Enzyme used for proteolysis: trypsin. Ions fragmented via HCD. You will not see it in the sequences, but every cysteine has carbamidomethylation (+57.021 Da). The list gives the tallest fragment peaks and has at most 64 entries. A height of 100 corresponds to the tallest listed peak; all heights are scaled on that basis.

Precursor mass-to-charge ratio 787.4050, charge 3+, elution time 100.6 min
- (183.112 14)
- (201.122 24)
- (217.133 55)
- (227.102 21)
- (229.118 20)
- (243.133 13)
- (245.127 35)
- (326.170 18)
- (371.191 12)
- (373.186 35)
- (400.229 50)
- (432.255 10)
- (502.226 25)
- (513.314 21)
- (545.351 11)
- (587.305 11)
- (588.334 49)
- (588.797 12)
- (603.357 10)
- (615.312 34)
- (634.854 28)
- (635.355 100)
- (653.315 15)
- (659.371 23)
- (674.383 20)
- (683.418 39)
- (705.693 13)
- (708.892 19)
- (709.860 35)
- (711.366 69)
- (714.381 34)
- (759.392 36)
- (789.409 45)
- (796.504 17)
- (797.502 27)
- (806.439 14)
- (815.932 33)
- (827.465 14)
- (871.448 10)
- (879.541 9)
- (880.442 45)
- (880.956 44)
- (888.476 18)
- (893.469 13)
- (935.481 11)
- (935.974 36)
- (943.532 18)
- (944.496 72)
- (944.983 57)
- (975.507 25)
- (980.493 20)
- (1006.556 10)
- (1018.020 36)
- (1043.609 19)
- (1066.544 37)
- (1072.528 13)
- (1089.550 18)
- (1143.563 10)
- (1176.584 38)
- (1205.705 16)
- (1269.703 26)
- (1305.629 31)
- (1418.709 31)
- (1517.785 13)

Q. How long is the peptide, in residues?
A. 20 amino acid residues.

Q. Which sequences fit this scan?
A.
- LDPFQELVLESNSVDELREK: 99%

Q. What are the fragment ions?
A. 201.122: a2+, 217.133: internal PF-CO, 229.118: b2+, 243.133: internal EL, 245.127: internal PF, 326.170: b3+, 371.191: internal QEL, 373.186: internal PFQ, 432.255: y3+, 502.226: internal PFQE, 588.797: y10++, 615.312: internal PFQEL, 653.315: y11++, 674.383: y5+, 709.860: y12++, 711.366: y18+++, 714.381: internal PFQELV, 759.392: y13++, 789.409: y6+, 815.932: y14++, 871.448: y7-NH3+, 888.476: y7+, 935.481: y16-H2O++, 935.974: y16-NH3++, 944.496: y16++, 975.507: y8+, 1018.020: y17++, 1066.544: y18++, 1072.528: y9-NH3+, 1089.550: y9+, 1176.584: y10+, 1305.629: y11+, 1418.709: y12+, 1517.785: y13+
Looks chimeric with: VGFPEVM[+15.9949]LGILPGAR (2+), giving 400.229: y4+, 513.314: y5+, 683.418: y7+, 796.504: y8+, 943.532: y9+